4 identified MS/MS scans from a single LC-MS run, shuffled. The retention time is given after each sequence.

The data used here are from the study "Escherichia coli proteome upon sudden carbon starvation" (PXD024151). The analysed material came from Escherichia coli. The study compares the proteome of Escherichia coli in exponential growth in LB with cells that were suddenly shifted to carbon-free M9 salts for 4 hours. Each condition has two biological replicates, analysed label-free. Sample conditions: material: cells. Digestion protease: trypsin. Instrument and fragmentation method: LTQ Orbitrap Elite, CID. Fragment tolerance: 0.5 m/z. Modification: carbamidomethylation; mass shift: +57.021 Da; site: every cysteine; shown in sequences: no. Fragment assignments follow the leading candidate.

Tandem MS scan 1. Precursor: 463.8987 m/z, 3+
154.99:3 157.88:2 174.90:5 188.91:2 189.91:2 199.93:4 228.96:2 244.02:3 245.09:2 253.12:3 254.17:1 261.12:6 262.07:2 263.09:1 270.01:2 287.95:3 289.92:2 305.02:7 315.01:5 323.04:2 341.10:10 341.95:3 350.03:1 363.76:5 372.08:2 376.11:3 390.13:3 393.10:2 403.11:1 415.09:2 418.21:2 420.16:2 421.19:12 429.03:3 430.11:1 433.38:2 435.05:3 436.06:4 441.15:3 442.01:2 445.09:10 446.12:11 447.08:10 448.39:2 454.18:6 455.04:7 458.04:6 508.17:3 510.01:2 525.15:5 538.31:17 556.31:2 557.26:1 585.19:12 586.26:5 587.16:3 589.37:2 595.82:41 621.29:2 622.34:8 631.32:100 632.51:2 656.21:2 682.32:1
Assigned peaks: 261.12 is y2 +NK, 376.11 is y3 +D, 538.31 is y9(2+), 595.82 is y10(2+) +D, 631.32 is y11(2+) +A, 421.19 is y11(3+), 199.93 is b3 +GAA, 315.01 is b4 +D, 445.09 is y12(3+) or a6, 622.34 is b12(2+) or y11-H2O(2+)
Proposed sequence: GAADGTNWKIDNK (0.99)
Recorded at 43.8 min

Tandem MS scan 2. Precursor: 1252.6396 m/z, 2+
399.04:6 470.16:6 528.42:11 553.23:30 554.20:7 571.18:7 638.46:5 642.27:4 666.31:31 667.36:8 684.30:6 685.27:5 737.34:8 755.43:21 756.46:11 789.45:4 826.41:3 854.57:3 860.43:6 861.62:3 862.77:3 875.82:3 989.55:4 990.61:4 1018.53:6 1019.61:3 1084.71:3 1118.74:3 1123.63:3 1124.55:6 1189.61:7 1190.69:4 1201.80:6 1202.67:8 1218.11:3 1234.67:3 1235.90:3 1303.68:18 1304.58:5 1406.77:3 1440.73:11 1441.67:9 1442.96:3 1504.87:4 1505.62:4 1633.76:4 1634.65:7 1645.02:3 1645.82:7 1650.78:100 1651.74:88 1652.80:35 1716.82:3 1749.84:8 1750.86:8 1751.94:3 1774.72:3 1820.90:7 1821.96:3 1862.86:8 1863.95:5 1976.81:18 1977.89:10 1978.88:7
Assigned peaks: 528.42 is y5, 642.27 is y6 +N, 789.45 is y7 +F, 860.43 is y8 +A, 989.55 is y9 +E, 1189.61 is y11 +AE, 1303.68 is y12 +N, 1440.73 is y13 +H, 1650.78 is y15 +PI, 1749.84 is y16 +V, 1820.90 is y17 +A, 399.04 is b4, 470.16 is b5 +A, 571.18 is b6 +T, 684.30 is b7 +L, 755.43 is b8 +A, 854.57 is b9 +V, 1201.80 is b12 +PIH, 1862.86 is b18, 1976.81 is b19 +N, 1633.76 is y15-NH3, 553.23 is b6-H2O, 666.31 is b7-H2O, 737.34 is b8-H2O, 826.41 is a9, 756.46 is b8 M+1, 861.62 is y8 M+1, 1190.69 is y11 M+1, 1304.58 is y12 M+1, 1441.67 is y13 M+1, 1651.74 is y15 M+1, 1750.86 is y16 M+1, 1821.96 is y17 M+1, 1863.95 is b18 M+1, 1977.89 is b19 M+1
Proposed sequence: (pyro)-QVGMATLAVPIHNAEEAFNPNAVK (0.99)
Recorded at 143.3 min

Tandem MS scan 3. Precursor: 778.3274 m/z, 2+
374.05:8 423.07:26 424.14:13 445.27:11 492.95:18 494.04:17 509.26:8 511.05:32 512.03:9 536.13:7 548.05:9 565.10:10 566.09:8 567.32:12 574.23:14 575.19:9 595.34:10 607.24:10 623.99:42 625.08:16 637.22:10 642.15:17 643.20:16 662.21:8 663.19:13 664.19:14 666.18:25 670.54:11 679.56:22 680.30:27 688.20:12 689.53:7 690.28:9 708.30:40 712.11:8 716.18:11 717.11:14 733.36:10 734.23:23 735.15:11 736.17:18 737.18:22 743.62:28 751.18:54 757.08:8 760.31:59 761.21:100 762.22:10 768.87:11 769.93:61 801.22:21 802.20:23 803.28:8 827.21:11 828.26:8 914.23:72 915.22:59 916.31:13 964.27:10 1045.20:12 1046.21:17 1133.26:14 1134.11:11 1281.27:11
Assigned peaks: 423.07 is y3 +FEK, 565.10 is y5 +AA, 827.21 is y7 +DM(ox), 914.23 is y8 +S, 511.05 is b5, 642.15 is b6 +M, 1133.26 is b11, 712.11 is y6 or b7-NH3, 1045.20 is y9 or b10-NH3, 512.03 is b5 M+1, 1134.11 is b11 M+1
Proposed sequence: (pyro)-QSPNTMSDM(ox)AAFEK (0.98)
Recorded at 73.6 min

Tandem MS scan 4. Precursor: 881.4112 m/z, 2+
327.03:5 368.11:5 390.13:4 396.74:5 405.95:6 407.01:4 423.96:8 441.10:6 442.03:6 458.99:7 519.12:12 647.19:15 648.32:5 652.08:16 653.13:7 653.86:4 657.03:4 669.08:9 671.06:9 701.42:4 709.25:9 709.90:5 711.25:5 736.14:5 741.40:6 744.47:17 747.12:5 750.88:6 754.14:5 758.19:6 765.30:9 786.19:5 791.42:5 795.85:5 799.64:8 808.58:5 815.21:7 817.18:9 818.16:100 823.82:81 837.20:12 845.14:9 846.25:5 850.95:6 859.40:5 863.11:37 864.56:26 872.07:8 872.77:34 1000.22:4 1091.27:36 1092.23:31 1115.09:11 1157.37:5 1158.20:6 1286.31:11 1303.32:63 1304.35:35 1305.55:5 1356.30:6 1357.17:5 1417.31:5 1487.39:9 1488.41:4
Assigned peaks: 405.95 is y3 +MQK, 519.12 is y4 +L, 647.19 is y5 +K, 1091.27 is y9, 1303.32 is y11 +PD, 652.08 is y11(2+), 709.25 is y12(2+) +N, 823.82 is y15(2+) +GTA, 458.99 is b5, 671.06 is b7 +PD, 758.19 is b8 +S, 1000.22 is b10 +QN, 1115.09 is b11 +D, 1356.30 is b13 +KL, 1487.39 is b14 +M, 1286.31 is y11-NH3, 327.03 is b4-H2O, 441.10 is b5-H2O, 744.47 is y13(2+) or b14(2+), 648.32 is y5 M+1, 1092.23 is y9 M+1, 1304.35 is y11 M+1, 1357.17 is b13 M+1
Proposed sequence: DGTANPDSQNDKLMQK (0.99)
Recorded at 30.0 min